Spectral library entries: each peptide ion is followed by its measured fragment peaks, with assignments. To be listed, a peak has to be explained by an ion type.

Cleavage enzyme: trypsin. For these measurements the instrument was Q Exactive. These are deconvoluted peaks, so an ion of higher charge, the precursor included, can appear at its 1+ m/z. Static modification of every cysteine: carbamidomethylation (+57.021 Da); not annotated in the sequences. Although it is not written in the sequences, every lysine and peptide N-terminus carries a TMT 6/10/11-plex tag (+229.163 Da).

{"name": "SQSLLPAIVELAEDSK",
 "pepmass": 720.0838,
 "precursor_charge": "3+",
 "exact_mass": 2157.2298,
 "ions": {"141.102": [57, "int PA-CO"], "169.097": [179, "int PA"], "201.124": [56, "int SL"], "213.160": [39, "int IV"], "229.119": [88, "int VE"], "230.170": [462, "tag ion"], "282.181": [129, "int LPA"], "376.276": [452, "y1+"], "463.308": [514, "y2+"], "532.294": [140, "b3+"], "578.336": [203, "y3+"], "617.382": [64, "a4+"], "645.378": [432, "b4+"], "689.367": [51, "y4-H2O+"], "707.378": [200, "y4+"], "758.462": [999, "b5+"], "778.415": [218, "y5+"], "855.515": [191, "b6+"], "891.499": [59, "y6+"], "926.552": [510, "b7+"], "1011.637": [52, "a8+"], "1039.635": [163, "b8+"]}}
Confidence: 99%